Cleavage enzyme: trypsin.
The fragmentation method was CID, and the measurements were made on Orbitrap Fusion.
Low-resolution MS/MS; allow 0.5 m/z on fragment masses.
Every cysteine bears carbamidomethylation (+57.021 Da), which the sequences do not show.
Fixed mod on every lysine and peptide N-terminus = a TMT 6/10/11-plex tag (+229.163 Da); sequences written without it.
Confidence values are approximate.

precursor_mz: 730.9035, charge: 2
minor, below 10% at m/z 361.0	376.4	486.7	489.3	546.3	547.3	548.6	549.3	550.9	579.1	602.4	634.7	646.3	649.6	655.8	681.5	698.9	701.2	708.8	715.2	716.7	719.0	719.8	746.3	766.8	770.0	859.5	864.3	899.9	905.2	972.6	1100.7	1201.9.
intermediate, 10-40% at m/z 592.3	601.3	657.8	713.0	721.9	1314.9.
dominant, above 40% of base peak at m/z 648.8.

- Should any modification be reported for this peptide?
  No, none.

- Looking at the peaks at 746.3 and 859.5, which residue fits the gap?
  The two peaks differ by 113.2; this matches leucine or isoleucine (L/I), residue mass 113.1.

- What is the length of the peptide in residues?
  Residues: 10.

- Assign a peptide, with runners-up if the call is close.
  1) IQDCLIQTLQ (0.99)

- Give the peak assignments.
  y4 = 489.3, precursor-18^2+ = 721.9, b4 = 746.3, b5 = 859.5, b6 = 972.6, b8 = 1201.9, b9 = 1314.9

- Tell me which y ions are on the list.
  y4.

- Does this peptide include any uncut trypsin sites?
  The peptide contains none.